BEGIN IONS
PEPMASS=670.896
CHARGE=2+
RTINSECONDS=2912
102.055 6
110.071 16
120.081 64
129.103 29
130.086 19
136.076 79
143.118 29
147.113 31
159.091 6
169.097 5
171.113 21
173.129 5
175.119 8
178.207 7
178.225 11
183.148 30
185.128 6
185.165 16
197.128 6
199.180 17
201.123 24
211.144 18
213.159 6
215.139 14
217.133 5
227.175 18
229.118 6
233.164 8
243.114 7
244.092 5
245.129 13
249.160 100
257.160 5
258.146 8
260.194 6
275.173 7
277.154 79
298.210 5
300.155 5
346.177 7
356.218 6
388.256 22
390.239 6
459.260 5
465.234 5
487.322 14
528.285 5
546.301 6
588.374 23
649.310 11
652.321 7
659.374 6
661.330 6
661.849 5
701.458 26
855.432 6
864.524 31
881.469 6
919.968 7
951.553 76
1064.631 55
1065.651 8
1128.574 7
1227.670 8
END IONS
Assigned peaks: 147.113 = y1, 275.173 = y2, 388.256 = y3, 487.322 = y4, 588.374 = y5, 701.458 = y6, 864.524 = y7, 951.553 = y8, 1064.631 = y9, 277.154 = b2, 390.239 = b3, 129.103 = y1-H2O, 130.086 = y1-NH3, 257.160 = y2-H2O, 258.146 = y2-NH3, 459.260 = b4-H2O, 249.160 = a2, 173.129 = internal LS-CO, 185.165 = internal VL-CO, 197.128 = internal LT-H2O, 201.123 = internal LS, 213.159 = internal VL, 215.139 = internal LT, 465.234 = internal SYLT, 136.076 = imm. Y, 1065.651 = y9 13C
Leading candidate: LYLSYLTVLQK
Chance of being right: 99%
Intensity explained: 63%; Termini: one end was not made by the enzyme; Order taken from the database: L1-Y2

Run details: The sample: run type: standard; material: synthetic tryptic peptide pool. The fragmentation method was HCD, and the measurements were made on Orbitrap Fusion ETD. The sample consists of synthetic peptides.